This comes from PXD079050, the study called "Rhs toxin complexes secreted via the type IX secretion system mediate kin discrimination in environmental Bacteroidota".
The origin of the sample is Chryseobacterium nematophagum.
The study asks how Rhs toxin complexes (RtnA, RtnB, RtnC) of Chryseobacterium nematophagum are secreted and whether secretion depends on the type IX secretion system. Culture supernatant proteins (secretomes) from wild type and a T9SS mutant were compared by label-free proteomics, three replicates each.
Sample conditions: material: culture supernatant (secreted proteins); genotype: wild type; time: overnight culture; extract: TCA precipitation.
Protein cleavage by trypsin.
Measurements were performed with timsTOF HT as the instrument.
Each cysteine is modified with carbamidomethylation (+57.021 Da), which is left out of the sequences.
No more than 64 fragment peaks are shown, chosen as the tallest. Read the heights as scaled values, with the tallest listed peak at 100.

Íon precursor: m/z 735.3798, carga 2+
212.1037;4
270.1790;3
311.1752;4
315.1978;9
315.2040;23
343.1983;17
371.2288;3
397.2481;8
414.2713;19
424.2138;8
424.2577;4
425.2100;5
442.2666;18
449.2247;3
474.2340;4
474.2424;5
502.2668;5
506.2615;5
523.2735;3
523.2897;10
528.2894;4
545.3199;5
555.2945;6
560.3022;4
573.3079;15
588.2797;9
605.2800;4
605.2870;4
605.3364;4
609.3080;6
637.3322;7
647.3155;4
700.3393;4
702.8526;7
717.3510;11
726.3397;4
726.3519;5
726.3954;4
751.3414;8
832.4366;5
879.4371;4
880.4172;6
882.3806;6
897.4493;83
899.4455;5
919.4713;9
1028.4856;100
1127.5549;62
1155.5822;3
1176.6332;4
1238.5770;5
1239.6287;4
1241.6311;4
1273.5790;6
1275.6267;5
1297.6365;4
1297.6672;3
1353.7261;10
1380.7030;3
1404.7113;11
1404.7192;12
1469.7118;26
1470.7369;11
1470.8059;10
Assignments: 424.2138 y3 | 523.2897 y4 | 637.3322 y5 | 897.4493 y7 | 449.2247 y7 2+ | 1028.4856 y8 | 1127.5549 y9 | 1297.6672 y11 | 343.1983 b4 | 442.2666 b5 | 573.3079 b6 | 506.2615 y4-NH3 | 717.3510 y6-NH3 | 880.4172 y7-NH3 | 1380.7030 y12-H2O | 212.1037 b3-H2O | 424.2577 b5-H2O | 555.2945 b6-H2O | 315.2040 a4 | 414.2713 a5 | 371.2288 internal-TGLV | 474.2340 internal-YPNV | 588.2797 internal-PNVNY
Best candidate: ATGLVMYPNVNYK [very high, 99%]
PTMs: none | Chemical formula: C67H104N16O19S | Monoisotopic mass: 1468.7384 Da | Precursor mass error: +4.5 ppm | Intensity explained: 63% | Cleavages seen: 7 of 12 | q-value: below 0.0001 | From protein: T9SS C-terminal target domain-containing protein (D1632_09960, A0A3M7LEH2) | Taxon: Chryseobacterium nematophagum | Residues the ladder does not order: A1-T2, G3-L4, Y7-P8, N11-K13